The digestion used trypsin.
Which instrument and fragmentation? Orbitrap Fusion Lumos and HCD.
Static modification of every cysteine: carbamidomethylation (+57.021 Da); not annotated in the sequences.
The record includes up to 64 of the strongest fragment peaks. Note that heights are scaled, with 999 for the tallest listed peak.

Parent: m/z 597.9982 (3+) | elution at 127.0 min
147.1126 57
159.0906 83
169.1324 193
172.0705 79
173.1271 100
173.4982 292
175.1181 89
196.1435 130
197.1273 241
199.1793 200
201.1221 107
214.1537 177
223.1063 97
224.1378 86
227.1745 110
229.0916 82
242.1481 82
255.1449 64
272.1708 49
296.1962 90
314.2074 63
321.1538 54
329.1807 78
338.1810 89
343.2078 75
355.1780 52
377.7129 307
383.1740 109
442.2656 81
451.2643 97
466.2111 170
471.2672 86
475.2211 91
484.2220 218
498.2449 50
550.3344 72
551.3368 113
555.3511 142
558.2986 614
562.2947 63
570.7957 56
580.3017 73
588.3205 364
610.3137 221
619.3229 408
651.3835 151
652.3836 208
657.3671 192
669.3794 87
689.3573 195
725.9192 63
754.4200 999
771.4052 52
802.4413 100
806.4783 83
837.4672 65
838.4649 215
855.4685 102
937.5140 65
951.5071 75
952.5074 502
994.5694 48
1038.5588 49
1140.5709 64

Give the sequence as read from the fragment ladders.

Charge 3+ and m/z 597.9982 put the neutral mass of the precursor at 1790.973 Da.

The y series goes from the C-terminus, and its starting value is water plus a proton (19.018):
y1 175.1181: +156.1003 = R
y2 272.1708: +97.0527 = P
y3 343.2078: +71.0370 = A
y4 471.2672: +128.0594 = Q
y5 558.2986: +87.0314 = S
y6 657.3671: +99.0685 = V
y7 754.4200: +97.0529 = P
y8 855.4685: +101.0485 = T
y 1140.5709: +285.1024 = residues not identified by this step
Taking the last y ion from MH+ leaves 651.41 = residues not identified by this step

b series from the N-terminal end, starting value H+ (1.007):
b2 227.1745: +226.1672 = possibly L/I + L/I
b3 314.2074: +87.0329 = S
b5 555.3511: +241.1437 = tentatively L/I + Q, order unknown
b 806.4783: +251.1272 = residues not identified by this step
b 937.5140: +131.0357 = M
b 1038.5588: +101.0448 = T

b 555.3511 plus y 1140.5709 differs from the neutral mass plus two protons by 97.07 = P
b 806.4783 plus y 1140.5709 differs from the neutral mass plus two protons by 154.06 = tentatively G + P, order unknown

These singly charged ions give only part of the sequence: [gap 226.1672]S[gap 241.1437]P[gap 154.06]MTPVSQAPR.

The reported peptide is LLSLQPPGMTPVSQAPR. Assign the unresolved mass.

- LL: calculated 226.168, observed 226.1672
- LQ: calculated 241.143, observed 241.1437
- PG: calculated 154.074, observed 154.06
Its calculated mass is 1790.971 Da, and the precursor gives 1790.973.

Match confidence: near certain
Fragment annotation: [(754.4200, "y7"), (558.2986, "y5"), (619.3229, "y12²⁺"), (377.7129, "y7²⁺"), (197.1273, "PV internal"), (610.3137, "y12-H2O²⁺"), (484.2220, "PPGMT internal"), (199.1793, "a2"), (169.1324, "PV-CO internal"), (657.3671, "y6"), (555.3511, "b5"), (227.1745, "b2"), (383.1740, "PPGM internal"), (201.1221, "LS internal"), (855.4685, "y8"), (173.1271, "LS-CO internal"), (296.1962, "b3-H2O"), (175.1181, "y1"), (471.2672, "y4"), (806.4783, "b8"), (442.2656, "LSLQ internal"), (329.1807, "SLQ internal"), (343.2078, "y3"), (937.5140, "b9"), (837.4672, "y8-H2O"), (255.1449, "y2-NH3"), (1140.5709, "y11"), (314.2074, "b3"), (570.7957, "y11²⁺"), (272.1708, "y2"), (1038.5588, "b10")]
Further peaks fit a co-eluting peptide: QINWTVLYR, charge 2, m/z 596.83; its peaks: b2 242.1481, y2 338.1810, y3 451.2643, y4 550.3344, y5 651.3835, y7 951.5071